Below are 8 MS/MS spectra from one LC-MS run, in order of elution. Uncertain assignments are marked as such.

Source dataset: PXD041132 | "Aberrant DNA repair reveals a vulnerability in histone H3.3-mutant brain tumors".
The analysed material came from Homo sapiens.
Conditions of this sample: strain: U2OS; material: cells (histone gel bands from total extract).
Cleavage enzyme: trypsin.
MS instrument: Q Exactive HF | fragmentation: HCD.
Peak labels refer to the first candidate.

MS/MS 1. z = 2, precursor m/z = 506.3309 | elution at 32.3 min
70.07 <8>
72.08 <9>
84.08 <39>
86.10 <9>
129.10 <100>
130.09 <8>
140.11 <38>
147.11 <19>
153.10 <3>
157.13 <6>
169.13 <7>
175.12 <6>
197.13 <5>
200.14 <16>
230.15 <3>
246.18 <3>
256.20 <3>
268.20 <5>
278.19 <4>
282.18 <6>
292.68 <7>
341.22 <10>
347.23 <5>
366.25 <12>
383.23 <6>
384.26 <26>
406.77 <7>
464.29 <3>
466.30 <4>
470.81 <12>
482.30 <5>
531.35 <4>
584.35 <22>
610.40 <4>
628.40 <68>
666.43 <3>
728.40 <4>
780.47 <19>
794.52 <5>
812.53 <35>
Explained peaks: [(147.11, "y_1 +K"), (246.18, "y_2 +V"), (347.23, "y_3 +T"), (531.35, "y_4 +K[Propionyl]"), (628.40, "y_5 +P"), (812.53, "y_6 +K[Propionyl]"), (406.77, "y_6(2+)"), (470.81, "y_7(2+) +K"), (200.14, "b_2 +AK"), (384.26, "b_3 +K[Propionyl]"), (129.10, "y_1-H2O"), (130.09, "y_1-NH3"), (610.40, "y_5-H2O"), (794.52, "y_6-H2O"), (366.25, "b_3-H2O"), (282.18, "internal K[Propionyl]P"), (383.23, "internal PK[Propionyl]T"), (466.30, "internal K[Propionyl]PK[Propionyl]"), (482.30, "internal PK[Propionyl]TV"), (70.07, "Imm-P"), (72.08, "Imm-V"), (84.08, "Imm-K-NH3")]
Best match: AKK[Propionyl]PK[Propionyl]TVK - 0.90
Precursor error: -1.6 ppm

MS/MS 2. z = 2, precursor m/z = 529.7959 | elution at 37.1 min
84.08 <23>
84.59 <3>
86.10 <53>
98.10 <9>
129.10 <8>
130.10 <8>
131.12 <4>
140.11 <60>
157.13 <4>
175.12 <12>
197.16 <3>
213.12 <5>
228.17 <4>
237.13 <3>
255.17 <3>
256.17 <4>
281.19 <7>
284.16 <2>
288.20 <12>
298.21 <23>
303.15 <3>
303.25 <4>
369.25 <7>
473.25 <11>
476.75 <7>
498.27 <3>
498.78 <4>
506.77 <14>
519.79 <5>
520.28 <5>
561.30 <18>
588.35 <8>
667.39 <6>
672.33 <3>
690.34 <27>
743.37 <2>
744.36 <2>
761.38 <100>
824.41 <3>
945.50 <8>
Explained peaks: [(175.12, "y_1 +R"), (288.20, "y_2 +I"), (561.30, "y_5 +GSE"), (690.34, "y_6 +E"), (761.38, "y_7 +A"), (945.50, "y_8 +K[Propionyl]"), (473.25, "y_8(2+)"), (298.21, "b_2 +LK[Propionyl]"), (369.25, "b_3 +A"), (672.33, "y_6-H2O"), (743.37, "y_7-H2O"), (744.36, "y_7-NH3"), (281.19, "b_2-NH3"), (228.17, "internal K[Propionyl]A-CO"), (256.17, "internal K[Propionyl]A"), (86.10, "Imm-L/I")]
Best match: LK[Propionyl]AEGSEIR - 0.90
Precursor error: +0.4 ppm

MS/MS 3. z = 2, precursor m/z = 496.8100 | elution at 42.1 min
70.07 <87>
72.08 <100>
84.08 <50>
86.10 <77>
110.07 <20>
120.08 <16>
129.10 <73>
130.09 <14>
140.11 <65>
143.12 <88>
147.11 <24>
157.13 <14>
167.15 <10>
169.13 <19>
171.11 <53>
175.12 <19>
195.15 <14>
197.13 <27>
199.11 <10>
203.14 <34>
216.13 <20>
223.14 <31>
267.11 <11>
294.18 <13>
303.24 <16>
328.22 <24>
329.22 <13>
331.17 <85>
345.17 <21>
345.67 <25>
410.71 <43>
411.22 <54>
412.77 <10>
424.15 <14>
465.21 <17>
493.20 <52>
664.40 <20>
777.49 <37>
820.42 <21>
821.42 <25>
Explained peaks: [(147.11, "y_1 +K"), (664.40, "y_5"), (777.49, "y_6 +I"), (216.13, "b_2 +SK"), (329.22, "b_3 +I"), (129.10, "y_1-H2O"), (130.09, "y_1-NH3"), (199.11, "b_2-NH3"), (72.08, "Imm-V"), (84.08, "Imm-K-NH3"), (86.10, "Imm-L/I"), (120.08, "Imm-F")]
Best match: SKIK[Propionyl]SFVK - 0.35

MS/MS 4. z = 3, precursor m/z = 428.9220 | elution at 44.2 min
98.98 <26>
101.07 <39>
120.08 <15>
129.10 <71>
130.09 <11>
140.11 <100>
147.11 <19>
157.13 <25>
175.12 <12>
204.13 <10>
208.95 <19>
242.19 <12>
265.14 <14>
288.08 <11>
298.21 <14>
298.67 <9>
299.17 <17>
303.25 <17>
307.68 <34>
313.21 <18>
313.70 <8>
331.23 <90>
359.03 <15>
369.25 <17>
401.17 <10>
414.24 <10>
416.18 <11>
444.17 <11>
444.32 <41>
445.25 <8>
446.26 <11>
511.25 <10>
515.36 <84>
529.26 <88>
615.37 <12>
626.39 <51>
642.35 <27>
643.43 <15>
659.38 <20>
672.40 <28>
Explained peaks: [(147.11, "y_1 +K"), (331.23, "y_2 +K[Propionyl]"), (444.32, "y_3 +I"), (515.36, "y_4 +A"), (242.19, "b_2 +LK"), (414.24, "b_4 +GD"), (529.26, "b_5 +D"), (265.14, "b_5(2+)"), (642.35, "b_6 +L"), (129.10, "y_1-H2O"), (130.09, "y_1-NH3"), (626.39, "y_5-NH3"), (511.25, "b_5-H2O"), (288.08, "internal GDD"), (298.21, "internal IK[Propionyl]"), (369.25, "internal AIK[Propionyl]"), (401.17, "internal GDDL"), (416.18, "internal KGDD"), (101.07, "Imm-Q")]
Best match: LKGDDLQAIK[Propionyl]K - 0.90
Precursor error: -0.6 ppm

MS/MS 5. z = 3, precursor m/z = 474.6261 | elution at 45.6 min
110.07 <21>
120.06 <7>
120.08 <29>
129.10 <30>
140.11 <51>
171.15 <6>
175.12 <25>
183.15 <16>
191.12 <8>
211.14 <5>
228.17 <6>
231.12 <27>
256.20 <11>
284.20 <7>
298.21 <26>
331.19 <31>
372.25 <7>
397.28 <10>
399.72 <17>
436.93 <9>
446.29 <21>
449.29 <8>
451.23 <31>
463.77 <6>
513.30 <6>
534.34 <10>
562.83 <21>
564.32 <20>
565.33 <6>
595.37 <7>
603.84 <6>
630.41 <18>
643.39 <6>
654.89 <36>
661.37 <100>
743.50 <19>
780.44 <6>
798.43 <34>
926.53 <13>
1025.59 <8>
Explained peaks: [(175.12, "y_1 +R"), (451.23, "y_3 +FE"), (564.32, "y_4 +I"), (661.37, "y_5 +P"), (331.19, "y_5(2+)"), (798.43, "y_6 +H"), (399.72, "y_6(2+)"), (926.53, "y_7 +K"), (463.77, "y_7(2+)"), (1025.59, "y_8 +V"), (513.30, "y_8(2+)"), (562.83, "y_9(2+) +V"), (654.89, "y_10(2+) +K[Propionyl]"), (436.93, "y_10(3+)"), (298.21, "b_2 +IK[Propionyl]"), (397.28, "b_3 +V"), (743.50, "b_6-H2O"), (372.25, "b_6-H2O(2+)"), (183.15, "internal PI-CO"), (211.14, "internal PI"), (228.17, "internal VK"), (256.20, "internal K[Propionyl]V-CO"), (284.20, "internal K[Propionyl]V"), (110.07, "Imm-H"), (120.08, "Imm-F")]
Best match: IK[Propionyl]VVKHPIFER - 0.90
Precursor error: +0.7 ppm

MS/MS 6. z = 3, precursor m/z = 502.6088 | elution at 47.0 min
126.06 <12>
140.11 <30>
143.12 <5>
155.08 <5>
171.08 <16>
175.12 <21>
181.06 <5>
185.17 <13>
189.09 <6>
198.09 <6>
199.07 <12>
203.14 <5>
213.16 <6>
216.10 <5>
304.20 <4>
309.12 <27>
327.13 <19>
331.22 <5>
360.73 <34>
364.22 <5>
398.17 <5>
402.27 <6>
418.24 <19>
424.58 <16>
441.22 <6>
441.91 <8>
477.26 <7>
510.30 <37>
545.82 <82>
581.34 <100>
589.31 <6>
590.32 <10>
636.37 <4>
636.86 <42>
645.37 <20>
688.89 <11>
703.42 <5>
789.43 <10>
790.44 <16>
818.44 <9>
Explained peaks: [(175.12, "y_1 +R"), (331.22, "y_2 +R"), (360.73, "y_5(2+) +LLY"), (418.24, "y_6(2+) +D"), (510.30, "y_7(2+) +K[Propionyl]"), (545.82, "y_8(2+) +A"), (581.34, "y_9(2+) +A"), (645.37, "y_10(2+) +Q"), (688.89, "y_11(2+) +S"), (477.26, "y_3-NH3"), (636.37, "y_10-H2O(2+)"), (636.86, "y_10-NH3(2+)"), (199.07, "b_2-H2O"), (327.13, "b_3-H2O"), (398.17, "b_4-H2O"), (441.22, "b_8-H2O(2+)"), (189.09, "a_2"), (198.09, "internal SQ-H2O"), (216.10, "internal SQ")]
Best match: ESQAAK[Propionyl]DLLYRR - 0.90
Precursor error: +3.2 ppm

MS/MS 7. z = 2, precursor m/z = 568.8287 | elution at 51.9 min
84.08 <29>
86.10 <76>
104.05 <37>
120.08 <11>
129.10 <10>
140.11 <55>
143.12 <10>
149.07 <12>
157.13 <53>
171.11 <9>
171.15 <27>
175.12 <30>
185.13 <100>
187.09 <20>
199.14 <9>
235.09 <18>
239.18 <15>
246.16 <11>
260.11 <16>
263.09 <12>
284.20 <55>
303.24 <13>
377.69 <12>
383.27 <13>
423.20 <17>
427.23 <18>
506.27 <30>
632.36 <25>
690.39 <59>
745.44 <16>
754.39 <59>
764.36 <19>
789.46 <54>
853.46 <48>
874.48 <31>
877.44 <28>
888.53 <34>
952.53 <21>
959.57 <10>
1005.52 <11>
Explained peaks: [(175.12, "y_1 +R"), (423.20, "y_3 +TM[Oxidation]"), (754.39, "y_5 +K[Propionyl]F"), (853.46, "y_6 +V"), (427.23, "y_6(2+)"), (952.53, "y_7 +V"), (185.13, "b_2 +LA"), (284.20, "b_3 +V"), (383.27, "b_4 +V"), (506.27, "y_4-CH4SO"), (690.39, "y_5-CH4SO"), (789.46, "y_6-CH4SO"), (888.53, "y_7-CH4SO"), (959.57, "y_8-CH4SO"), (157.13, "a_2"), (143.12, "internal AV-CO"), (171.11, "internal AV"), (171.15, "internal VV-CO"), (199.14, "internal VV"), (86.10, "Imm-L/I"), (104.05, "Imm-M"), (120.08, "Imm-F")]
Best match: LAVVK[Propionyl]FTM[Oxidation]R - 0.90
Precursor error: +0.4 ppm

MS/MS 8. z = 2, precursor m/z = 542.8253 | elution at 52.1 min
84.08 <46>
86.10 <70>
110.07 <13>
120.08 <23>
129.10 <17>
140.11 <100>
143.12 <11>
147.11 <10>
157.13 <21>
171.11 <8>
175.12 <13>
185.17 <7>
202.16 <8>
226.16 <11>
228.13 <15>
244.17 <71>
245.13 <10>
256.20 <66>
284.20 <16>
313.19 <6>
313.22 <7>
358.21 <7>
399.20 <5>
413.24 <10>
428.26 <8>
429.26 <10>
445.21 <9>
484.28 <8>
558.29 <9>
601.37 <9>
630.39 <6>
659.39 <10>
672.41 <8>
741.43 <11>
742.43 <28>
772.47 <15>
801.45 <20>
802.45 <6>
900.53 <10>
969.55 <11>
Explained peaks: [(147.11, "y_1 +K"), (244.17, "y_2 +P"), (601.37, "y_5 +PFI"), (672.41, "y_6 +A"), (801.45, "y_7 +E"), (900.53, "y_8 +V"), (284.20, "b_2 +K[Propionyl]V"), (413.24, "b_3 +E"), (484.28, "b_4 +A"), (129.10, "y_1-H2O"), (226.16, "y_2-H2O"), (157.13, "a_1"), (256.20, "a_2"), (245.13, "internal PF"), (358.21, "internal PFI"), (445.21, "internal EAPF"), (84.08, "Imm-K-NH3"), (86.10, "Imm-L/I"), (120.08, "Imm-F")]
Best match: K[Propionyl]VEAPFIPK - 0.90
Precursor error: +3.0 ppm